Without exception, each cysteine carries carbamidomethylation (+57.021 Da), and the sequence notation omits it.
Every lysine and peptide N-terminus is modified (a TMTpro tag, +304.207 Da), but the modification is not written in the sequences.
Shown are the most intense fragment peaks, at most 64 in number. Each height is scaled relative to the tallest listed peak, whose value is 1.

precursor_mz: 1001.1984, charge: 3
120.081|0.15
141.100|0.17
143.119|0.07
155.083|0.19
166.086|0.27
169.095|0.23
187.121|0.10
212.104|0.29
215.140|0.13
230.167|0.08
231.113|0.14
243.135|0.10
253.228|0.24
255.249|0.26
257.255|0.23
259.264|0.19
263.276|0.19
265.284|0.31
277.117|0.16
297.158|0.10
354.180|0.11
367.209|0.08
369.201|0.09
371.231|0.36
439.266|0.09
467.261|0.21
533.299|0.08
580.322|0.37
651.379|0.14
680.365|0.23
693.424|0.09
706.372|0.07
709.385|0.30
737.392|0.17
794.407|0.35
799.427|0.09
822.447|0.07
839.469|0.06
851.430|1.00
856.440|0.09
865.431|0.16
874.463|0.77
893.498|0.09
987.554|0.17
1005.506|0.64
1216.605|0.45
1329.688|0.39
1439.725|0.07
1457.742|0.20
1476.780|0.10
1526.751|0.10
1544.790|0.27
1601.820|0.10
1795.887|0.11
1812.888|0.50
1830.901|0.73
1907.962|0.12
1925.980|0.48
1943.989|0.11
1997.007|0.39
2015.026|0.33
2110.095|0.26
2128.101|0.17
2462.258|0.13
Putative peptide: GGGGFGGGPGPGGLQSGQTIALPAQGLIEF (0.99)
Modifications: only the fixed ones
Elemental formula: C128[13C]7H210N34[15N]2O41
Precursor error: +3.5 ppm
Cleavages seen: 17 of 29
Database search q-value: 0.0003
Observed mass: 3000.573 Da
Peptide ends: one end was not made by the enzyme
Explained peaks: y1+ 166.086; y6+ 706.372; y8+ 874.463; y9+ 987.554; b4+ 533.299; b5+ 680.365; b6+ 737.392; b7+ 794.407; b8+ 851.430; b10+ 1005.506; b13+ 1216.605; b14+ 1329.688; b15+ 1457.742; b16+ 1544.790; b17+ 1601.820; b19+ 1830.901; b20+ 1943.989; b21+ 2015.026; b22+ 2128.101; y2-H2O+ 277.117; y8-H2O+ 856.440; b15-H2O+ 1439.725; b16-H2O+ 1526.751; b19-H2O+ 1812.888; b20-H2O+ 1925.980; b21-H2O+ 1997.007; b22-H2O+ 2110.095; internal-GP 155.083; internal-PA 169.095; internal-GGP 212.104; internal-TI 215.140; internal-IE 243.135; internal-PAQ 297.158; internal-PAQGL 467.261; imm(F) 120.081

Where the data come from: The sample was obtained from Cricetulus griseus. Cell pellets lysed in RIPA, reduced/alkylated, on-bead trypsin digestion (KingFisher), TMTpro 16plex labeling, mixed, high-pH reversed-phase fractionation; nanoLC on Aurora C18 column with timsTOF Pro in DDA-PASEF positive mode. Sample details: run type: fraction series; strain: CHO-K1 GS; material: cells; extract: tryptic peptides, high pH reversed-phase fraction; fraction: fraction 3. The digesting enzyme was trypsin. The spectra were recorded on timsTOF Pro.